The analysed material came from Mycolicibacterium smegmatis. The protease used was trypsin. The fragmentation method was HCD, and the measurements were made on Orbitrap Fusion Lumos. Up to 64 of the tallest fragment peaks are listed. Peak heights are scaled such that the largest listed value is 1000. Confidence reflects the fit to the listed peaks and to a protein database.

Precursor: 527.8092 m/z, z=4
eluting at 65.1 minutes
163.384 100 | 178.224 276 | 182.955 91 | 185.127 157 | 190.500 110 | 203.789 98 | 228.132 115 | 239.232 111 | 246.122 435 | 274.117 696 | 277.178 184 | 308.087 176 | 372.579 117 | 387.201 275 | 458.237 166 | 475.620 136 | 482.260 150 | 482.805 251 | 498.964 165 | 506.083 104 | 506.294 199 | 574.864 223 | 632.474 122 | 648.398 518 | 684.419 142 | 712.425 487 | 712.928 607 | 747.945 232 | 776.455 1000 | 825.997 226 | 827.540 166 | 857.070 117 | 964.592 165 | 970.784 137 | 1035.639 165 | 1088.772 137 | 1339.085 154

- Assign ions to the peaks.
  827.540 y8 | 964.592 y9 | 482.805 y9²⁺ | 1035.639 y10 | 574.864 y11²⁺ | 648.398 y12²⁺ | 712.425 y14²⁺ | 747.945 y15²⁺ | 498.964 y15³⁺ | 776.455 y16²⁺ | 825.997 y17²⁺ | 274.117 b2 | 387.201 b3 | 458.237 b4 | 246.122 a2 | 185.127 int LA | 228.132 int AVG | 712.928 y14²⁺ iso1

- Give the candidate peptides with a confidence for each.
  SWLAVGAGAFLAHAAAVVIKR
Estimated confidence: 99%

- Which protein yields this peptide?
  Decaprenylphosphoryl-5-phosphoribose phosphatase (MSMEG_6402, A0R627), residues 59 to 79.

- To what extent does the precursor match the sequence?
  The theoretical m/z is 527.8086, which gives an error of +1.1 ppm.